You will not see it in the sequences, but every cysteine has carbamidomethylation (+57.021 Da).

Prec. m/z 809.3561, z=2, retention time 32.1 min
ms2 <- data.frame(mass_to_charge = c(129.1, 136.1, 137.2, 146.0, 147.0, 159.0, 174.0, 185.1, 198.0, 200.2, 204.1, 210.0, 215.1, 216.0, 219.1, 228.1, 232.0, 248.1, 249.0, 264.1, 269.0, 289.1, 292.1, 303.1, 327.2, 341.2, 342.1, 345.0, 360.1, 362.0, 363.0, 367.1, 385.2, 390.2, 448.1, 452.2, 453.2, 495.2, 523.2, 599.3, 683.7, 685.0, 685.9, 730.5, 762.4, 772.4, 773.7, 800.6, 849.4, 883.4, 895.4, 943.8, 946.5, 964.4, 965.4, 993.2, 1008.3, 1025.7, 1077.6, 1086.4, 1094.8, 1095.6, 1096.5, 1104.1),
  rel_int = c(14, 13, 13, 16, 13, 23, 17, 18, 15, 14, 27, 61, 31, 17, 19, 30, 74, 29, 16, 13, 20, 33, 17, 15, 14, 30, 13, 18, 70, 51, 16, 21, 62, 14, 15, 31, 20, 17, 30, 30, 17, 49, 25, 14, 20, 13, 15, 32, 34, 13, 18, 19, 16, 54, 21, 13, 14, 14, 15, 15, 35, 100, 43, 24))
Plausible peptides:
  ACQYMDSYTIHTK - confident
Chemical formula: C69H104N18O23S2
Mass error: +0.8 ppm
Protein's organism: Saccharomyces cerevisiae
Peaks accounted for: 129.1 y1-H2O; 136.1 imm. Y; 204.1 a2; 232.0 b2; 248.1 y2; 360.1 b3; 385.2 y3; 495.2 a4; 523.2 b4; 599.3 y5; 762.4 y6; 800.6 precursor-H2O 2+; 849.4 y7; 946.5 y8-H2O; 964.4 y8; 965.4 y8 13C; 1095.6 y9; 1096.5 y9 13C

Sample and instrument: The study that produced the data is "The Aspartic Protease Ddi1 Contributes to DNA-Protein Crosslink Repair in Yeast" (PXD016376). Organism(s): Saccharomyces cerevisiae. Chromatin pellets in 8 M urea, reduced/alkylated, Benzonase plus LysC then trypsin digestion, C18 desalting; 50 cm C18 nano-LC (nLC1000) on Orbitrap Fusion, HCD/EThcD fragmentation, ion-trap MS/MS, SILAC quantification. Conditions of this sample: material: chromatin fraction. Protease: trypsin. Instrument: Orbitrap Fusion; fragmentation: HCD. Low-resolution MS/MS; allow 0.5 m/z on fragment masses.